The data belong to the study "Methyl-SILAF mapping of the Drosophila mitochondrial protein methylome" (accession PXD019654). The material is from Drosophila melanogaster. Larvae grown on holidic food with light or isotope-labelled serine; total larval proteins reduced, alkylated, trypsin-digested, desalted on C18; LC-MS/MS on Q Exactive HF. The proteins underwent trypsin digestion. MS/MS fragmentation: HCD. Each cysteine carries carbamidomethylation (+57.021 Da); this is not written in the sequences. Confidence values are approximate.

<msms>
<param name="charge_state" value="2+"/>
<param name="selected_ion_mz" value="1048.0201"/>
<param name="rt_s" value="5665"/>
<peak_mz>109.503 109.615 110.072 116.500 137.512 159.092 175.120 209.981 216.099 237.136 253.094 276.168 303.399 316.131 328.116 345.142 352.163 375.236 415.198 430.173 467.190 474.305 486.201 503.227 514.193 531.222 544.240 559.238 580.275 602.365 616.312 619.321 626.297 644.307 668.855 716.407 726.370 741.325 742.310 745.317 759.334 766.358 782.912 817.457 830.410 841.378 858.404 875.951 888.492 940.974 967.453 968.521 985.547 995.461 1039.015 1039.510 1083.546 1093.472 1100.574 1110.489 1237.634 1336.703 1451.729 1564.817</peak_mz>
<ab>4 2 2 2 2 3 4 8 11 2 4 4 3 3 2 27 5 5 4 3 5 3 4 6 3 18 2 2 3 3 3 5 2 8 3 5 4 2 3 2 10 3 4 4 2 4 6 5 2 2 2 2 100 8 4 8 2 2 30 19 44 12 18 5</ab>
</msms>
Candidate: TNEWIDVHDPATNQVVTR - very high, 99%
PTMs: none
Molecular formula: C90H139N27O31
Theoretical neutral mass: 2094.0130 Da
Share of listed intensity explained: 92%
Cleavages seen: 16 of 17
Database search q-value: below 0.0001
Observed mass: 2094.026 Da
Stretches of unproven order: T1-N2
Fragment annotation:
y9	985.547
y11	1237.634
y10	1100.574
b3	345.142
b9	1110.489
b4	531.222
y13	1451.729
y12	1336.703
b2	216.099
b6	759.334
b8	995.461
b5	644.307
parent-NH3^2	1039.510
b7	858.404
a4	503.227
y14	1564.817
y15^2	875.951
y3	375.236
int. DVH	352.163
y11^2	619.321
int. DVHD	467.190
y6	716.407
int. HD	253.094
y2	276.168
b7-NH3	841.378
parent-H2O^2	1039.015
y1	175.120
y13^2	726.370
y7	817.457
y14^2	782.912
int. WID	415.198
W immonium	159.092
int. EW	316.131
y12^2	668.855
int. NEW	430.173
b4-NH3	514.193
y4	474.305
a5	616.312
b6-NH3	742.310
y5	602.365
int. EWID	544.240
H immonium	110.072
y8	888.492
b3-NH3	328.116
y9-NH3	968.521
int. VH	237.136
b6-H2O	741.325
y10-NH3	1083.546
b9-NH3	1093.472
b5-H2O	626.297
a7	830.410